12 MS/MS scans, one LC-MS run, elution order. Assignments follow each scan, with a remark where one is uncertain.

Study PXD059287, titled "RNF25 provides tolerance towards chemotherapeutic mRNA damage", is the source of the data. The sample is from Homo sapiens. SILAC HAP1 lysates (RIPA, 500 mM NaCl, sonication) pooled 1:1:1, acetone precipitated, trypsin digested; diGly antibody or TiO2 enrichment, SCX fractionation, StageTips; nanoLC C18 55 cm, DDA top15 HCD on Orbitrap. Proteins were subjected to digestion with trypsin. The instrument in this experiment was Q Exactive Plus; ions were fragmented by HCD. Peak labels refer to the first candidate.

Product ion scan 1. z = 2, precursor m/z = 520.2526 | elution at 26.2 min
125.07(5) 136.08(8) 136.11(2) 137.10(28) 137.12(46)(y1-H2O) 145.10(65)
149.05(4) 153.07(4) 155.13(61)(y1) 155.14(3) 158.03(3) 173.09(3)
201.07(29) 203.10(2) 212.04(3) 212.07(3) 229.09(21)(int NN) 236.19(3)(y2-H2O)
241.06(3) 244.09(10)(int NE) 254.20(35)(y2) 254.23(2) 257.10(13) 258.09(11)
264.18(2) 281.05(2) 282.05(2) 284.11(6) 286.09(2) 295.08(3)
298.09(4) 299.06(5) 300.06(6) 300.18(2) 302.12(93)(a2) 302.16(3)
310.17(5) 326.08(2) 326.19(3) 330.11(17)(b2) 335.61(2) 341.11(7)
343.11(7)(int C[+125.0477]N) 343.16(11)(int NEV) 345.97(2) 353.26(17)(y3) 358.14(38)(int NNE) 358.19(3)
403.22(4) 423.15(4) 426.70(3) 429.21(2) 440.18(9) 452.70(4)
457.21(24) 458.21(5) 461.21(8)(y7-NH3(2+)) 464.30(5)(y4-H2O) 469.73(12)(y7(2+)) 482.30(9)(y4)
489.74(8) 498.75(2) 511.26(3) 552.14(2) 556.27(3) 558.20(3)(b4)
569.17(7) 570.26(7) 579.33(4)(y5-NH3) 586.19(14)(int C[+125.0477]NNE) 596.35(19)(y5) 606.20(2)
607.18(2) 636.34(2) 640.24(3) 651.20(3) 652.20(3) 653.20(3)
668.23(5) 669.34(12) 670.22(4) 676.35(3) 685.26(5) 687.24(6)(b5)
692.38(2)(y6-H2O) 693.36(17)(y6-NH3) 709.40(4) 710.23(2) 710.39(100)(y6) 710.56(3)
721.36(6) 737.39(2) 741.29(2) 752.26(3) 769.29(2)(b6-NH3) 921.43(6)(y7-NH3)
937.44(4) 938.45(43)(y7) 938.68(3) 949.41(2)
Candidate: TC[+125.0477]NNEVVK[+8.0142] (very likely, 90%)
Source protein: Mediator of RNA polymerase II transcription subunit 6 (MED6, O75586); Measured neutral mass: 1038.491 Da

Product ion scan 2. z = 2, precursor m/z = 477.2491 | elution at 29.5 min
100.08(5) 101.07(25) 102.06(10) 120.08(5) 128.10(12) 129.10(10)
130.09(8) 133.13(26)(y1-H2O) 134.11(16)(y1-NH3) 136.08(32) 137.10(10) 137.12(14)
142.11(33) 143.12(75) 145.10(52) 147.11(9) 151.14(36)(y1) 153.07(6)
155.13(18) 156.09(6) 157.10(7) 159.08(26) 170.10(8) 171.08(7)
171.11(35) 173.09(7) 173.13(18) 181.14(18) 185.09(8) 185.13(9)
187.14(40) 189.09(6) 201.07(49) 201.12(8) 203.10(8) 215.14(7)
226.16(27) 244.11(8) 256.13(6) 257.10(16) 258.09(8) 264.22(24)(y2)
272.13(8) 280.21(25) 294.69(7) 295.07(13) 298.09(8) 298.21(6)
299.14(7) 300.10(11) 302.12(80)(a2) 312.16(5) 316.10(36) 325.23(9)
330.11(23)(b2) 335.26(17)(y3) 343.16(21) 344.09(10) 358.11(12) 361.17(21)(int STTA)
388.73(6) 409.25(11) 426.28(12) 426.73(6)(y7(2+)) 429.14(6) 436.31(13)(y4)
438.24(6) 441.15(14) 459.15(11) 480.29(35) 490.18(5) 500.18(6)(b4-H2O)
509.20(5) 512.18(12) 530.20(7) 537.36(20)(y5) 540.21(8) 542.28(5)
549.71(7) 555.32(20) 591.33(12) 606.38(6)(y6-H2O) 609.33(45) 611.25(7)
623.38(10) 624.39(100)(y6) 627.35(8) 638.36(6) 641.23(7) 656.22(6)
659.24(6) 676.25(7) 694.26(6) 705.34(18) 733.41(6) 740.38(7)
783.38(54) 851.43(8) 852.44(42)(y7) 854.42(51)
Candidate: TC[+125.0477]STTALK[+4.0251] (very likely, 90%)
Source protein: Heterochromatin protein 1-binding protein 3 (HP1BP3, Q5SSJ5); Measured neutral mass: 952.484 Da

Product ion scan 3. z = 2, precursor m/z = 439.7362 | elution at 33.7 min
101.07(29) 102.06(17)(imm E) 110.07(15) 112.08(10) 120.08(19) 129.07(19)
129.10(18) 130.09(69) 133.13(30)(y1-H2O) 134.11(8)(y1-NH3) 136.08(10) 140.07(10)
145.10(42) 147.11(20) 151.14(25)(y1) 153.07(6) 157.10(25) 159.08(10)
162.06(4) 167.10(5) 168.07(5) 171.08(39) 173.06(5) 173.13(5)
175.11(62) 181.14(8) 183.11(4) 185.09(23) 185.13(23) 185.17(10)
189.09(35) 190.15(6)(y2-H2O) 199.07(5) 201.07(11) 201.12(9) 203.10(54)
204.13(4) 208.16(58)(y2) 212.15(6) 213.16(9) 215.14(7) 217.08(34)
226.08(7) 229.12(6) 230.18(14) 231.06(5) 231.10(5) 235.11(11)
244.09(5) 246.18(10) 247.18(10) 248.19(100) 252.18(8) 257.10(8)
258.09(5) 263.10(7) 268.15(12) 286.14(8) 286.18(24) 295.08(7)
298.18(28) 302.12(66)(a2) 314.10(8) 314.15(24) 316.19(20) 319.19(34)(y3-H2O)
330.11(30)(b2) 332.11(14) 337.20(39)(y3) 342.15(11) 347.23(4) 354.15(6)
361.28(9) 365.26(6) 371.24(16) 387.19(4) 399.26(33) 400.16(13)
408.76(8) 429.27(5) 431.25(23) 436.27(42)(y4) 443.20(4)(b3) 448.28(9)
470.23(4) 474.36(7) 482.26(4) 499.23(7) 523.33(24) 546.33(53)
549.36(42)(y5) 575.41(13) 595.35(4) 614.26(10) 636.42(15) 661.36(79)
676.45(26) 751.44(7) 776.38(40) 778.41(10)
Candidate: TC[+125.0477]IVEGK[+4.0251] (likely, 75%)
Measured neutral mass: 877.458 Da

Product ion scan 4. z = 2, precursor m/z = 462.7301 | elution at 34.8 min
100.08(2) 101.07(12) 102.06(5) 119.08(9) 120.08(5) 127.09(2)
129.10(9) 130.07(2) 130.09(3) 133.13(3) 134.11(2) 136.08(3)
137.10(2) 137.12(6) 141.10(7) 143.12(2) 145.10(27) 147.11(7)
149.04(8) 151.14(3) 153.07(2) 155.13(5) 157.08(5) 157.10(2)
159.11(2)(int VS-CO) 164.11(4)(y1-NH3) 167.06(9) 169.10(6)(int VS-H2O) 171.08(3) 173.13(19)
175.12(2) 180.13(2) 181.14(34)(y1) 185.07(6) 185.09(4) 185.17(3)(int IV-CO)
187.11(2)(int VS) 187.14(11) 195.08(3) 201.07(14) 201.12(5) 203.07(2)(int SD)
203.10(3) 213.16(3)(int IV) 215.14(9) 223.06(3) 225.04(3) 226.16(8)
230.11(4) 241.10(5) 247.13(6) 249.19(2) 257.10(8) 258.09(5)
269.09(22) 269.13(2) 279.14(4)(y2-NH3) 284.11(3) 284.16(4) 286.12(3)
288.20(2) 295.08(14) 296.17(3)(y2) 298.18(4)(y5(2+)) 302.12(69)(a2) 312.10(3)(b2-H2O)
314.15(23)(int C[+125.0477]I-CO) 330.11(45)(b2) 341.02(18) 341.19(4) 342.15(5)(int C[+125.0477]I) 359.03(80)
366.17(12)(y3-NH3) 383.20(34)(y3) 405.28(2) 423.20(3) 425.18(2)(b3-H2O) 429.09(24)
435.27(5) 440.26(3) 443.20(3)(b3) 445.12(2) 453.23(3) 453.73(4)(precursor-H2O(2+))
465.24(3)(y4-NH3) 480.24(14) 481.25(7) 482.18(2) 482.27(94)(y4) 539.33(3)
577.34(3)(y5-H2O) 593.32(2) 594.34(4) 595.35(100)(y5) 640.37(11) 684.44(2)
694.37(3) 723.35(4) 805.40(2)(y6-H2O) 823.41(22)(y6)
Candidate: TC[+125.0477]IVSDR[+6.0201] (very likely, 90%)
Source protein: Kinesin-like protein KIF23 (KIF23, Q02241); Measured neutral mass: 923.446 Da

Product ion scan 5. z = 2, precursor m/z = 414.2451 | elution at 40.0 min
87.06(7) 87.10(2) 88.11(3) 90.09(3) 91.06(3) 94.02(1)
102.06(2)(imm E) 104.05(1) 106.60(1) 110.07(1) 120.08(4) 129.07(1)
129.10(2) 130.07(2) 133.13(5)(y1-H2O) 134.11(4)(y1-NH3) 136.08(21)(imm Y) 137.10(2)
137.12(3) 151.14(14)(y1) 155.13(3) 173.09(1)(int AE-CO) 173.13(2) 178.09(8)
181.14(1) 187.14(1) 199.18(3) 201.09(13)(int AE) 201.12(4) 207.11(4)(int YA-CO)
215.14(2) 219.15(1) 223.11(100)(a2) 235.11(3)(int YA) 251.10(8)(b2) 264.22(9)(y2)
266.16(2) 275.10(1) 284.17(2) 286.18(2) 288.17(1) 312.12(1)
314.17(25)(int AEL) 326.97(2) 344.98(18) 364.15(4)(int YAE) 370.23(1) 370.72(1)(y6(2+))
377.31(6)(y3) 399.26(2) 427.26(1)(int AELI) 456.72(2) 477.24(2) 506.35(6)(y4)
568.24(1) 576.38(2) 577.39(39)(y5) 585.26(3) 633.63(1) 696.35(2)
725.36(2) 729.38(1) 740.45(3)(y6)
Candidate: SYAELIK(+4.03) (near certain, 99%)
Formula: C38H58[2H]4N8O12; Calculated monoisotopic mass: 826.4738 Da; Precursor error: +2.2 ppm; Bonds covered: 6 of 6; Source protein: Ubiquitin carboxyl-terminal hydrolase 15 (USP15, Q9Y4E8); Measured neutral mass: 826.476 Da

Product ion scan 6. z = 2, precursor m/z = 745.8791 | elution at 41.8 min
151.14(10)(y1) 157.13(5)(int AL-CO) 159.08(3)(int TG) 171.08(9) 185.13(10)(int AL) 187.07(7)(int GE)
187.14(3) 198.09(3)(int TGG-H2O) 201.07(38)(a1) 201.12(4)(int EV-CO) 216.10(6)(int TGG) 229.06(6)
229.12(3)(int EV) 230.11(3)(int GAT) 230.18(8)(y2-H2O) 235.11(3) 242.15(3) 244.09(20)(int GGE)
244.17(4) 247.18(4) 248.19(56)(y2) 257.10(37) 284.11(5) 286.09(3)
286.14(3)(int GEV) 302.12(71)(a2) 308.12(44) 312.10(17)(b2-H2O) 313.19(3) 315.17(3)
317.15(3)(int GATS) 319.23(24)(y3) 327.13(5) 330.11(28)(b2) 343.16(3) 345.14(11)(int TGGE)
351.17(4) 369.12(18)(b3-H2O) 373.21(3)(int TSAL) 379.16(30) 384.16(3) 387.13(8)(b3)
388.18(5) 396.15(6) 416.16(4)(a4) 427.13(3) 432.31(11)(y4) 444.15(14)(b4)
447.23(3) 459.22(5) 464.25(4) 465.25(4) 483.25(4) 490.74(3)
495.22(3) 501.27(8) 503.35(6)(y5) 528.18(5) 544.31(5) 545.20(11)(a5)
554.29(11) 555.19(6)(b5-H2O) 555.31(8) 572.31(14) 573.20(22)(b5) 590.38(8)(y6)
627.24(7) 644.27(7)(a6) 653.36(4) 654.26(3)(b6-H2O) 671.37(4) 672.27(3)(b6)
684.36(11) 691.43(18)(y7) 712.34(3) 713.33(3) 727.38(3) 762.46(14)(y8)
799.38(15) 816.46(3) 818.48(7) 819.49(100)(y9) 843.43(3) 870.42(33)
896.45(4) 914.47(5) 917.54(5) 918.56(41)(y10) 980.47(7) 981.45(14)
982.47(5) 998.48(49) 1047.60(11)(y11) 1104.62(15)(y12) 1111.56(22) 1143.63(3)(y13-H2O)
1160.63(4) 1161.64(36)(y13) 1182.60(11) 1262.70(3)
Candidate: C[+125.0477]TGGEVGATSALAPK[+4.0251] (very likely, 90%)
Source protein: Large ribosomal subunit protein uL11 (RPL12, P30050); Measured neutral mass: 1489.744 Da

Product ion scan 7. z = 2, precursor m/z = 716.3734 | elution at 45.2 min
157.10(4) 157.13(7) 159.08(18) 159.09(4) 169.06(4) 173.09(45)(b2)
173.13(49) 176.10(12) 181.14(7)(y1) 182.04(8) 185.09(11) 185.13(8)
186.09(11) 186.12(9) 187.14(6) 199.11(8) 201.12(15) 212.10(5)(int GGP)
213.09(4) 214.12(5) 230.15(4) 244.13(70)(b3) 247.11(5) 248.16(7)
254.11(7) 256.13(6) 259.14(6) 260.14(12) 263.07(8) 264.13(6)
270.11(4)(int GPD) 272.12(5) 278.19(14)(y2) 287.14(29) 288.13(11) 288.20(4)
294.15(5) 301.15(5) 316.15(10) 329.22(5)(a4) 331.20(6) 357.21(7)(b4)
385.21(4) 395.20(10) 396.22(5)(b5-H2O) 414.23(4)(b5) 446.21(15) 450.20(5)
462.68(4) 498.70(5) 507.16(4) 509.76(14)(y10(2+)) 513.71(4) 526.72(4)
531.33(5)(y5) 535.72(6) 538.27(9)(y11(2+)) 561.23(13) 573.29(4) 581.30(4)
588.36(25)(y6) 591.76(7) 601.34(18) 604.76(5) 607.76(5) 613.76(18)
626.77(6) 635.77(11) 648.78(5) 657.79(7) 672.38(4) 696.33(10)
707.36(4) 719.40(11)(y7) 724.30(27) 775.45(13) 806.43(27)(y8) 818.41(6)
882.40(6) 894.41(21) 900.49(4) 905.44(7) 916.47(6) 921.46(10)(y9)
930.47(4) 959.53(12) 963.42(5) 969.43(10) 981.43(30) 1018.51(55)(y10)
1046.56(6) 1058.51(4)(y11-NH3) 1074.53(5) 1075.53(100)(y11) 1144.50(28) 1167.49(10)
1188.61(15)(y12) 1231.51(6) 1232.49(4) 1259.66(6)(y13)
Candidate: TAALGPDSMGGPVPR(+6.02) (near certain, 99%)
Formula: C54[13C]6H100N18O20S; Calculated monoisotopic mass: 1430.7283 Da; Precursor error: +2.7 ppm; Bonds covered: 11 of 14; Source protein: Protein YIF1A (YIF1A, O95070); Measured neutral mass: 1430.732 Da

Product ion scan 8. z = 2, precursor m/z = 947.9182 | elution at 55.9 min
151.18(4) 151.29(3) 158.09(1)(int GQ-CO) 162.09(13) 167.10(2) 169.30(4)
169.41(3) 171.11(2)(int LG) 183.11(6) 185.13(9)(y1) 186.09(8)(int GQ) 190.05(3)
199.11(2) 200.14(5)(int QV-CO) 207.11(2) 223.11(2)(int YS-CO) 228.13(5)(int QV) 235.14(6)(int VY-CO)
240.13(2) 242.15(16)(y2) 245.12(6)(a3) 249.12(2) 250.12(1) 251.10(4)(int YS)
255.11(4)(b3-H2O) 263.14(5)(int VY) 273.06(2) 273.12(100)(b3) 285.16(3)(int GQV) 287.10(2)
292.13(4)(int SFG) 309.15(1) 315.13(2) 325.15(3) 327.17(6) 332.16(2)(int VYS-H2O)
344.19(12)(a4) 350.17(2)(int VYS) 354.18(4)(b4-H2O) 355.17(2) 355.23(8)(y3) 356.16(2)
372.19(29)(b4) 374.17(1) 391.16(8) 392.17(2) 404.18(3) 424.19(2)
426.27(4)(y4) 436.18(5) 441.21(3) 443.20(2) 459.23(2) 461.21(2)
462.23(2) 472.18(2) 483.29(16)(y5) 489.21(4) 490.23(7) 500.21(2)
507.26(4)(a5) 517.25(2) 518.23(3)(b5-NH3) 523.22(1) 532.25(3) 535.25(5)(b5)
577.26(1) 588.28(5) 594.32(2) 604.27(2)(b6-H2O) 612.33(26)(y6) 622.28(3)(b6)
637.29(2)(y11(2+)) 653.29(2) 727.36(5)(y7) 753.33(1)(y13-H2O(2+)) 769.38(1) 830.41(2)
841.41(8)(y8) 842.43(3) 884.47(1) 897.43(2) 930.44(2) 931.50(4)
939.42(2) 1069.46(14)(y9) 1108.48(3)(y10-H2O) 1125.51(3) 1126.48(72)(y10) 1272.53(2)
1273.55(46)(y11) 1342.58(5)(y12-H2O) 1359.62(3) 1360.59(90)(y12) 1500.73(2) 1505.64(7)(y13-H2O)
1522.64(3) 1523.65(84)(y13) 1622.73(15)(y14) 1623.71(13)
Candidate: SGQVYSFGC[+125.0477]NDEGALGR[+10.0083] (very likely, 90%)
Source protein: Regulator of chromosome condensation (RCC1, P18754); Measured neutral mass: 1893.822 Da

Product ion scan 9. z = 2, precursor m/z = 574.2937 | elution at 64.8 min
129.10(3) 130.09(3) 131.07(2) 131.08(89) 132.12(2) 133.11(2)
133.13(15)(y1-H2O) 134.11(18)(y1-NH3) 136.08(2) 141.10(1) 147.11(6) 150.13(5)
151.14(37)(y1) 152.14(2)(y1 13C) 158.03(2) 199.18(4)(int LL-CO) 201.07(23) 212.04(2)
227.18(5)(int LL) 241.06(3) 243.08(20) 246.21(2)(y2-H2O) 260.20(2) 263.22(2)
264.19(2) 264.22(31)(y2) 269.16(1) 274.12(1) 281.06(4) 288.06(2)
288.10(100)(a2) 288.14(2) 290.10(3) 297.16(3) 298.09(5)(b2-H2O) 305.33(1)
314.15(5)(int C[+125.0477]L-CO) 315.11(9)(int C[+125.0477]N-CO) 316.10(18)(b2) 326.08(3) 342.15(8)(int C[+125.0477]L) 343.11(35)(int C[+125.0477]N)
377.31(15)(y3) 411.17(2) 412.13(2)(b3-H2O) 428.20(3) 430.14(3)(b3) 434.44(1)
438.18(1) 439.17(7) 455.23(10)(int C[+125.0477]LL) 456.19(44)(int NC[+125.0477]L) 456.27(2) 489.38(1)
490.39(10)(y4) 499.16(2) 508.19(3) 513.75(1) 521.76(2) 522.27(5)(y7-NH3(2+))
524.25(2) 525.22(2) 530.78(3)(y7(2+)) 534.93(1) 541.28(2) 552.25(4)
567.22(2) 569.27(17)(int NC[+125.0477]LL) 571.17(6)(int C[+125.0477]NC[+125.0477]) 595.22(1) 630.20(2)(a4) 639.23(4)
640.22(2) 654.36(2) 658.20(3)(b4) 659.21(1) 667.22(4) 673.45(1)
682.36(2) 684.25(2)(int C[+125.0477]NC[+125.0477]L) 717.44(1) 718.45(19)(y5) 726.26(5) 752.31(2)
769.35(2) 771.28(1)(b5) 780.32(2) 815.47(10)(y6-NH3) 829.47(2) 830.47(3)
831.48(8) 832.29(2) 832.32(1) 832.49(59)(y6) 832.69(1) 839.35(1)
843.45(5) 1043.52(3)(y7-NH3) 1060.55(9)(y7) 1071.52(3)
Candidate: SC[+125.0477]NC[+125.0477]LLLK[+4.0251] (very likely, 90%)
Source protein: Alpha-enolase (ENO1, P06733); Measured neutral mass: 1146.573 Da

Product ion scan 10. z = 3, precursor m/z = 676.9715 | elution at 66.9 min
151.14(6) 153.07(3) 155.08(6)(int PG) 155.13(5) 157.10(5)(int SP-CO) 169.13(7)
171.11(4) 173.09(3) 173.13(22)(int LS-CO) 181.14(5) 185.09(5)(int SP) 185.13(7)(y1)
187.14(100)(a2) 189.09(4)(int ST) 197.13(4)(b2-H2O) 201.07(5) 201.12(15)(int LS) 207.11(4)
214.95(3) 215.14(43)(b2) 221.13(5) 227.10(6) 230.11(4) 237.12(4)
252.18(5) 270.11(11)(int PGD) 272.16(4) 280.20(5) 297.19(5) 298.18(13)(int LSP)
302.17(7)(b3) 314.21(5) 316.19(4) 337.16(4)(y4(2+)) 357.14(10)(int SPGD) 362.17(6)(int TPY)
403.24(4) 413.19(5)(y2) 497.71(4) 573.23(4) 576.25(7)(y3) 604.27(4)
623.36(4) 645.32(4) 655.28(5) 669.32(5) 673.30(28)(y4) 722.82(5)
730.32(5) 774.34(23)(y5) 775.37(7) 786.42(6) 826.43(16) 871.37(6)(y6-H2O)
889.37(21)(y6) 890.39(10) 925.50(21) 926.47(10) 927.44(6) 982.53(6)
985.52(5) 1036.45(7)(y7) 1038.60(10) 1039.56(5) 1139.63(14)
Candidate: TLSPGDSFSTFDTPYC[+125.0477]R[+10.0083] (very likely, 90%)
Source protein: Omega-amidase NIT2 (NIT2, Q9NQR4); Measured neutral mass: 2027.893 Da

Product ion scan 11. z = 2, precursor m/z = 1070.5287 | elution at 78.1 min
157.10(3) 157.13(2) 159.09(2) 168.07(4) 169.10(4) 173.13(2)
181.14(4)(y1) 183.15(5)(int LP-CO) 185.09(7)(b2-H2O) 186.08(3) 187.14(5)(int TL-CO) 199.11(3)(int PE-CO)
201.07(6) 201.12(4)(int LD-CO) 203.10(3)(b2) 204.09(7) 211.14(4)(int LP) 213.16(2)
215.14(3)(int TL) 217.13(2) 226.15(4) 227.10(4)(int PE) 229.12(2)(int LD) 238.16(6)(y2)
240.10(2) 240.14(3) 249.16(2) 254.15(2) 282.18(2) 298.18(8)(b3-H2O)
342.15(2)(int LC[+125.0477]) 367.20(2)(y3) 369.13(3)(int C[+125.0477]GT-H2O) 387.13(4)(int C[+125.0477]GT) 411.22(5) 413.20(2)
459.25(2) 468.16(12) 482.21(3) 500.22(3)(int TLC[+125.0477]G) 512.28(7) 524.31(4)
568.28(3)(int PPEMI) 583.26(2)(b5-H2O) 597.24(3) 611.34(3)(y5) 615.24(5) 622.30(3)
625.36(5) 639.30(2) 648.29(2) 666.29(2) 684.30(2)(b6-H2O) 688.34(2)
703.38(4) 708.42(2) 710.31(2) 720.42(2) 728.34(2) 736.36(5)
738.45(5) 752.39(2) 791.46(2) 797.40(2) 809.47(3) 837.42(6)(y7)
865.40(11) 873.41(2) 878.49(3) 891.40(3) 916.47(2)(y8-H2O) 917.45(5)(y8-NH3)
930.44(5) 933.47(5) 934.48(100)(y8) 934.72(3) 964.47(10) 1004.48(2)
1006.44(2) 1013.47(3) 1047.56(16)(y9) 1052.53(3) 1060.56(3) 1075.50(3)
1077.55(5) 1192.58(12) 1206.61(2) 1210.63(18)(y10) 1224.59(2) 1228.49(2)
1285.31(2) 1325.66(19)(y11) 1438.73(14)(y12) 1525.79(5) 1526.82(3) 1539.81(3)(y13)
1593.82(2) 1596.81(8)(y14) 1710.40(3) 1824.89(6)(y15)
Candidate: TTLC[+125.0477]GTLDYLPPEMIEGR[+6.0201] (very likely, 90%)
Source protein: Aurora kinase A (AURKA, O14965); Measured neutral mass: 2139.043 Da

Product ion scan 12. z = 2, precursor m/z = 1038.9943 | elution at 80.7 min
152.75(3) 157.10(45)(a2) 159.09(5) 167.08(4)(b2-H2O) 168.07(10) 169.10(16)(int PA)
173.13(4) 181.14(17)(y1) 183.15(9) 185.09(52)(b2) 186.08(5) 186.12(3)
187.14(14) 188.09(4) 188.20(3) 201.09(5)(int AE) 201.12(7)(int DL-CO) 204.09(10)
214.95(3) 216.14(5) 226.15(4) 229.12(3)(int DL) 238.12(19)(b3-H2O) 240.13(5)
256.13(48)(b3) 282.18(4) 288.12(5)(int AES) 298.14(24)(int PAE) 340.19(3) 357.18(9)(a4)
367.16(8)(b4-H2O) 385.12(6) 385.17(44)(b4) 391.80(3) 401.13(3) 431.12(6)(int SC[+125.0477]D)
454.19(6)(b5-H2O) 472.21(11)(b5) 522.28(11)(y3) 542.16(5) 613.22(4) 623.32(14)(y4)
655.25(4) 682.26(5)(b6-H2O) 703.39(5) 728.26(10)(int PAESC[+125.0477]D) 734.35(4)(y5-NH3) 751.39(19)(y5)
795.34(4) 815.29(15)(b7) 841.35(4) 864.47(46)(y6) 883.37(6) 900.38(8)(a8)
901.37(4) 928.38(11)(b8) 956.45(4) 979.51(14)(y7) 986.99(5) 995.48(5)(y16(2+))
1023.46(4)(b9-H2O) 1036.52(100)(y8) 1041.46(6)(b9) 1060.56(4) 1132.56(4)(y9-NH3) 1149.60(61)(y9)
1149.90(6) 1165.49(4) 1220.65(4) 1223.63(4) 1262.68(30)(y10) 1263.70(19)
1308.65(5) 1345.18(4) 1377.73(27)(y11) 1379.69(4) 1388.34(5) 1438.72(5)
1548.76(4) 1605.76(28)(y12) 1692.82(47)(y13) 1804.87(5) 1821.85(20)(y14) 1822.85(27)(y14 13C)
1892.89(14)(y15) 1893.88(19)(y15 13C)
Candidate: SPAESC[+125.0477]DLLGDIQTC[+125.0477]IR[+6.0201] (very likely, 90%)
Source protein: Myb-binding protein 1A (MYBBP1A, Q9BQG0); Measured neutral mass: 2075.974 Da